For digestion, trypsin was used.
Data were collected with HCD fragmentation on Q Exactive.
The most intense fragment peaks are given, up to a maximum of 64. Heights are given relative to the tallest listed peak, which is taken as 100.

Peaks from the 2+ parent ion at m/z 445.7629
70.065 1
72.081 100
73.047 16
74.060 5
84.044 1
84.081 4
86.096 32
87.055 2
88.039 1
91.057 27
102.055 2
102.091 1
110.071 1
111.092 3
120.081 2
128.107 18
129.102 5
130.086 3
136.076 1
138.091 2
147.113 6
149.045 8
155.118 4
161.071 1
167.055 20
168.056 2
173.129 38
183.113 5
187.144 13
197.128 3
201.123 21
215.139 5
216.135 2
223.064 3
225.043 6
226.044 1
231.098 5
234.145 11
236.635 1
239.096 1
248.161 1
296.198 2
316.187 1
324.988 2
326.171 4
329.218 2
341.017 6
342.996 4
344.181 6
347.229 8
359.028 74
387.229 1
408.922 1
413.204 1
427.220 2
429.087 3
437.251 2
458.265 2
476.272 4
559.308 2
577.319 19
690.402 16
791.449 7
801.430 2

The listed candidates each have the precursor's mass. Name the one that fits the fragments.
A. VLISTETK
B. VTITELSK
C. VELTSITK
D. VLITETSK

The peptide is VTITELSK (B). How many b and y ions does each candidate match? 3 for A, 8 for B, 3 for C and 3 for D.

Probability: 0.99
Matched peaks: imm. V at 72.08, imm. T at 74.06, imm. E-H2O at 84.04, imm. K-NH3 at 84.08, imm. L/I at 86.10, imm. E at 102.06, y1-H2O at 129.10, y1-NH3 at 130.09, y1 at 147.11, a2 at 173.13, b2-H2O at 183.11, int. TI-CO at 187.14, int. TI-H2O at 197.13, b2 at 201.12, int. TI at 215.14, y2-H2O at 216.14, int. TE at 231.10, y2 at 234.15, b3-H2O at 296.20, int. TIT at 316.19, int. ITE-H2O at 326.17, y3-H2O at 329.22, int. ITE at 344.18, y3 at 347.23, precursor-NH3 2+ at 437.25, y4-H2O at 458.27, y4 at 476.27, y5-H2O at 559.31, y5 at 577.32, y6 at 690.40, y7 at 791.45